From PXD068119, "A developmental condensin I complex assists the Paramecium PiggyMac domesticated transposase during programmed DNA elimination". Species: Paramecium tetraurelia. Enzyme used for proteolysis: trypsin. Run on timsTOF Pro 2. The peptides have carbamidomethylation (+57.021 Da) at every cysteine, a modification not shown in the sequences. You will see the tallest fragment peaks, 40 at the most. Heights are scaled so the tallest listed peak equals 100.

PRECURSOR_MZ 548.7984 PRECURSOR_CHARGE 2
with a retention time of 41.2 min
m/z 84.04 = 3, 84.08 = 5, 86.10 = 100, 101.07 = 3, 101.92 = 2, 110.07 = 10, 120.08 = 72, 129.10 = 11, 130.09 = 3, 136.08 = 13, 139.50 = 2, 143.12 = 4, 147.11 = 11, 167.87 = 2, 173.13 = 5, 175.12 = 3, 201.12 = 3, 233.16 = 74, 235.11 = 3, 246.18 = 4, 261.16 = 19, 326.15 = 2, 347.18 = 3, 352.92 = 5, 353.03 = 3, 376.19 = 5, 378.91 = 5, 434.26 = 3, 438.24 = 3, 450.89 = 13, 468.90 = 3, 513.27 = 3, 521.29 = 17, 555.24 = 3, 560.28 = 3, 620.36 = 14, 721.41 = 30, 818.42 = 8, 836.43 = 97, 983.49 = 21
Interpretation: LFDTVSSTVK, firm
Mods: none
Elemental formula: C49H81N11O17
Monoisotopic mass: 1095.5812 Da
Measured neutral mass: 1095.582 Da
Order taken from the database: S7-T8
Fragment matches: y1 at 147.11; y2 at 246.18; y4 at 434.26; y5 at 521.29; y6 at 620.36; y7 at 721.41; y8 at 836.43; y9 at 983.49; b2 at 261.16; b3 at 376.19; y1-H2O at 129.10; y1-NH3 at 130.09; y8-H2O at 818.42; a2 at 233.16; TV-CO internal at 173.13; TV internal at 201.12; immonium K-NH3 at 84.08; immonium L/I at 86.10; immonium F at 120.08